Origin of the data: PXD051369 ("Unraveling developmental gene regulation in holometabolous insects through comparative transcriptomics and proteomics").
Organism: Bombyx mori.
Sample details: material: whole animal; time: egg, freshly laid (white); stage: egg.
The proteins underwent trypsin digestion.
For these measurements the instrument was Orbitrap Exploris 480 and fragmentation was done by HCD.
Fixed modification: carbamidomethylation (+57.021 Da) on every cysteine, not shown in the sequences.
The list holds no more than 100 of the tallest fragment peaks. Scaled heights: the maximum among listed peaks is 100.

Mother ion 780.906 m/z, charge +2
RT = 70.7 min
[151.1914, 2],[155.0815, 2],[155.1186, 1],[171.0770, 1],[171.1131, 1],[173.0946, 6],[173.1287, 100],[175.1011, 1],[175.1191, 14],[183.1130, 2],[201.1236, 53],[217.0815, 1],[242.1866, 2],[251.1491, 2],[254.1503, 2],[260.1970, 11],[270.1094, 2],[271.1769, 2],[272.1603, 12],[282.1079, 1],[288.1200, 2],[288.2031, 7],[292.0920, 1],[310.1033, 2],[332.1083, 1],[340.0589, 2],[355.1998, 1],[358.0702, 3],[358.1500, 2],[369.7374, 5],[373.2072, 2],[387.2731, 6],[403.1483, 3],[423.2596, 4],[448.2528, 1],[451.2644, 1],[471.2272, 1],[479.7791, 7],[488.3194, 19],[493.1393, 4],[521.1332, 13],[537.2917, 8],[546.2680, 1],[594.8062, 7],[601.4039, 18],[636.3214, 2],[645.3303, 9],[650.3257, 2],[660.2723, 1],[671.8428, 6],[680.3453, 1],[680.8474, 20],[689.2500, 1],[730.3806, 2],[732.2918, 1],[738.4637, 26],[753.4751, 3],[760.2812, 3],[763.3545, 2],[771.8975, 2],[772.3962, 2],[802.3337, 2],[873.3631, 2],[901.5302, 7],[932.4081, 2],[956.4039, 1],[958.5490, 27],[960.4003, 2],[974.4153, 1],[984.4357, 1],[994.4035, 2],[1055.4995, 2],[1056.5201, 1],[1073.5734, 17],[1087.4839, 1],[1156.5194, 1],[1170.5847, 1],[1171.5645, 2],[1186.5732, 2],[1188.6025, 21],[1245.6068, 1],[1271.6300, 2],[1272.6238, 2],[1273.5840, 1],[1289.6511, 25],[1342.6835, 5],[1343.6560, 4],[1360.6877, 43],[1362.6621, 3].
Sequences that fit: {"TVATDDGYHLTVLR": 0.99}
PTMs: none; Calculated mass: 1559.7944 Da; Intensity explained: 84%; Cleavages seen: 13 of 13; Species: Bombyx mori; Residues the ladder does not order: none
Ion assignments:
internal VA: 171.11
a2: 173.13
y1: 175.12
b2-H2O: 183.11
b2: 201.12
internal TD: 217.08
internal HL: 251.15
b3-H2O: 254.15
internal ATD-H2O: 270.11
y2-NH3: 271.18
b3: 272.16
internal ATD: 288.12
y2: 288.20
internal TDD: 332.11
b4-H2O: 355.20
internal GYH: 358.15
b4: 373.21
y3: 387.27
internal ATDD: 403.15
y7++: 451.26
y8++: 479.78
y4: 488.32
y9++: 537.29
y10++: 594.81
y5: 601.40
y11-H2O++: 636.32
y11++: 645.33
y12-H2O++: 671.84
y12++: 680.85
y13++: 730.38
y6: 738.46
precursor-H2O++: 771.90
precursor-NH3++: 772.40
y7: 901.53
a9: 932.41
y8: 958.55
b9: 960.40
y9: 1073.57
b11-H2O: 1156.52
y10-H2O: 1170.58
y10: 1188.60
y11-H2O: 1271.63
y11-NH3: 1272.62
y11: 1289.65
y12-H2O: 1342.68
y12-NH3: 1343.66
y12: 1360.69